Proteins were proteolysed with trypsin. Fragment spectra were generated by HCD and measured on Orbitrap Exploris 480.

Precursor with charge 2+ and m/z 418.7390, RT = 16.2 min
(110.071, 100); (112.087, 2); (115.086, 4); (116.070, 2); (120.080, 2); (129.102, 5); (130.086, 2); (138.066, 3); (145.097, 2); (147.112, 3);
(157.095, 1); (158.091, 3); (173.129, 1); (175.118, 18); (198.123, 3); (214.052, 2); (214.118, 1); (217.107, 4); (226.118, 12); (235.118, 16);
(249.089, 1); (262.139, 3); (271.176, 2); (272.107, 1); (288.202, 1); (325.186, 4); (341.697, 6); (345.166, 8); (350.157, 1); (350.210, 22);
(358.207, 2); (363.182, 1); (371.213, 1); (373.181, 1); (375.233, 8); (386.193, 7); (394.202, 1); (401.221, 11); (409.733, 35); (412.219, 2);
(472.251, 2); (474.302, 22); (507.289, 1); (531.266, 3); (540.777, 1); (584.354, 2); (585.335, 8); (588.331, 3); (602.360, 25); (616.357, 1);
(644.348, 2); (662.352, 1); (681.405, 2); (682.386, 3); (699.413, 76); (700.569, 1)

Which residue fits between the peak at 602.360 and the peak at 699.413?
The interval measures 97.053 and matches proline (P), residue mass 97.053.

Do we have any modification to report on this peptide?
The answer is no.

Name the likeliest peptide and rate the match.
HPQVSIR (prob. 0.99)

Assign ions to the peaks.
- imm H, 110.071
- imm R-NH3, 112.087
- y1-NH3, 158.091
- y1, 175.118
- internal PQ-CO, 198.123
- b2-H2O, 217.107
- internal PQ, 226.118
- b2, 235.118
- y2-NH3, 271.176
- y2, 288.202
- internal PQV, 325.186
- y6-NH3++, 341.697
- b3-H2O, 345.166
- y6++, 350.210
- y3-NH3, 358.207
- y3, 375.233
- precursor-H2O++, 409.733
- internal PQVS, 412.219
- y4, 474.302
- b5-H2O, 531.266
- y5-H2O, 584.354
- y5-NH3, 585.335
- y5, 602.360
- b6-H2O, 644.348
- y6-H2O, 681.405
- y6-NH3, 682.386
- y6, 699.413

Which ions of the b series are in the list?
b2.

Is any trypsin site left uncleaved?
None.

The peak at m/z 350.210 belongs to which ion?
The signal at m/z 350.210 is annotated y6++: the last 6 residues (PQVSIR), charge 2+.